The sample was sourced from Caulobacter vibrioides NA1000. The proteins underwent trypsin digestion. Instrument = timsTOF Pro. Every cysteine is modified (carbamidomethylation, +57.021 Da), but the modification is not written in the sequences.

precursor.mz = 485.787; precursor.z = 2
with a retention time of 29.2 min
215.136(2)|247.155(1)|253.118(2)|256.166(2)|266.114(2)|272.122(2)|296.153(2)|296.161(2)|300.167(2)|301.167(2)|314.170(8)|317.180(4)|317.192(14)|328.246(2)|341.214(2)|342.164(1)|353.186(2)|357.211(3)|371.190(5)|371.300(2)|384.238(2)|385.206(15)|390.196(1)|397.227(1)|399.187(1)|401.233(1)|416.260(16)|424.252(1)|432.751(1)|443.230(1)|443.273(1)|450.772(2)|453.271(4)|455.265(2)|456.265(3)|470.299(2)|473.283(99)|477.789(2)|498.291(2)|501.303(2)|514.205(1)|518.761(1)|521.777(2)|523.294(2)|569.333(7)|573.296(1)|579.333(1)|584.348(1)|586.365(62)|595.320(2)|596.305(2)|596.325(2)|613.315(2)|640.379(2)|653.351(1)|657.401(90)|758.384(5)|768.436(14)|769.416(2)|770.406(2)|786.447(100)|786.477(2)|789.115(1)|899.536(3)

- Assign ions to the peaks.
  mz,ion
786.447,y8
473.283,y5
657.401,y7
586.365,y6
416.260,y4
385.206,b4
317.192,y3
768.436,y8-H2O
314.170,b3
569.333,y6-NH3
371.190,int. EALG
357.211,a4
899.536,y9
470.299,a5
640.379,y7-NH3
300.167,y3-NH3
296.161,b3-H2O
498.291,b5
769.416,y8-NH3

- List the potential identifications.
  1. ALEALGVAAR, 99%

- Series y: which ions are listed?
  y3, y4, y5, y6, y7, y8 and y9.

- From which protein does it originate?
  UDP-N-acetylmuramoyl-tripeptide--D-alanyl-D-alanine ligase (murF, A0A0H3C9K8), residues 84 to 93.

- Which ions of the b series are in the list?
  b3, b4 and b5.

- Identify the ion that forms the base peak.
  The ion at m/z 786.447 is y8, corresponding to the last 8 residues (EALGVAAR), charge 1+.